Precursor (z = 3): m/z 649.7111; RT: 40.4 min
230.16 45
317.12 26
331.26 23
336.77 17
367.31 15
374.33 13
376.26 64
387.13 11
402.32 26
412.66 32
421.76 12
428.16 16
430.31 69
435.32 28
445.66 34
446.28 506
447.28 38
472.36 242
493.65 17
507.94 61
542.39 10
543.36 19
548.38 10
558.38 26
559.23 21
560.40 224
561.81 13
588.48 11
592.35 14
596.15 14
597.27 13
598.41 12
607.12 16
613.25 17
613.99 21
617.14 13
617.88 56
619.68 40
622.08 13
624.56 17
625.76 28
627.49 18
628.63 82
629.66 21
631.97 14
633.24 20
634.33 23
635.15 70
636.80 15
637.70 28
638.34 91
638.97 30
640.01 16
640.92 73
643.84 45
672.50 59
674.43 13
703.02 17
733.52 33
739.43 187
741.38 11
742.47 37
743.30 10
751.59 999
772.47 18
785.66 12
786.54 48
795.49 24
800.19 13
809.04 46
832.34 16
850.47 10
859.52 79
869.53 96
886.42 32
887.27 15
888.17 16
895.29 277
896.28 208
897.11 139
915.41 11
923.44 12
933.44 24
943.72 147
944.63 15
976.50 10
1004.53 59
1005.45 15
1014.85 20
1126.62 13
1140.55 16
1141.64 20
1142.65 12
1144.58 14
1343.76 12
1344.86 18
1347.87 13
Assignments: b(1) (331.26), y(1) (376.26), b(2) (446.28), b(2) isotope (447.28), y(4)(2+) (472.36), y(5)(2+) (507.94), y(6)(2+) (558.38), y(7)(2+) (638.34), b(4) (672.50), y(2) (733.52), y(9)-H2O(2+) (742.47), y(9)(2+) (751.59), b(10)(2+) (786.54), y(10)(2+) (809.04), b(6) (933.44), y(4) (943.72), y(4) isotope (944.63), b(7) (1004.53), b(7) isotope (1005.45), y(5) (1014.85)
Ranking: {"[TMT6plex]-TDPEC[Carbamidomethyl]TAPIK[TMT6plex]K[TMT6plex]": "99%"}
Modifications: a TMT 6/10/11-plex tag on the N-terminus, carbamidomethylation on C5, a TMT 6/10/11-plex tag on K10 and a TMT 6/10/11-plex tag on K11 | Molecular formula: C77[13C]12H150N17[15N]3O25S | Precursor error: -0.0 ppm | Matched intensity: 48% | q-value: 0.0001 | Species: Homo sapiens | Precursor neutral mass: 1946.111 Da | Residues the ladder does not order: P3-E4, P8-I9

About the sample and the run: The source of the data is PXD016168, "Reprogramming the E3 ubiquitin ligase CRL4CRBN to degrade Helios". Taxonomy: Homo sapiens. The sample: run type: fraction series; strain: Jurkat; material: cells; health: T-cell acute lymphoblastic leukemia cell line; time: 4 hours; tmt channels: vehicle (DMSO) x3, ALV1 1 µM, ALV2 1 µM; fraction: 10. The peptides result from digestion with trypsin. The mass spectrometer used was Orbitrap Fusion Lumos, with CID as the fragmentation method. Fragment m/z values are accurate only to about 0.5.